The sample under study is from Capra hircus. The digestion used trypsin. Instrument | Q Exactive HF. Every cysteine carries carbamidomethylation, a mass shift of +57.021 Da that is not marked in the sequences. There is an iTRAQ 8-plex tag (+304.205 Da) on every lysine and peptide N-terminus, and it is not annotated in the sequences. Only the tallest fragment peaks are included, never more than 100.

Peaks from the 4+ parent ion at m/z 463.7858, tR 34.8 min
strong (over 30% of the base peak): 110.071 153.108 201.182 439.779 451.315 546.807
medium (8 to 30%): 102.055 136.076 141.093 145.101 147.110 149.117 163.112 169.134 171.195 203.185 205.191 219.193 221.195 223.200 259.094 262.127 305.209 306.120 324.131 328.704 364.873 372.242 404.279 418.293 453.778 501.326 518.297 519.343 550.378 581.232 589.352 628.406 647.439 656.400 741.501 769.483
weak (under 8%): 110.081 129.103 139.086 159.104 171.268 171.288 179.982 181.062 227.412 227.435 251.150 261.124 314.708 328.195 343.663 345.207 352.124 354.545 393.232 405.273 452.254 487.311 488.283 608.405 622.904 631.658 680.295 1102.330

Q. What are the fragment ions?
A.
E immonium: 102.055
H immonium: 110.071
int. HL: 251.150
tag ion: 305.209
int. HEG-H2O: 306.120
int. HEG: 324.131
b3²⁺: 328.704
b7³⁺: 364.873
b1: 418.293
y1: 451.315
b5²⁺: 453.778
b2-H2O: 501.326
b6²⁺: 518.297
b2: 519.343
b7²⁺: 546.807
y2: 550.378
a3: 628.406
y3: 647.439
b3: 656.400
b4: 769.483

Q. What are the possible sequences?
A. LTHLHEGLPVK
Assignment confidence: secure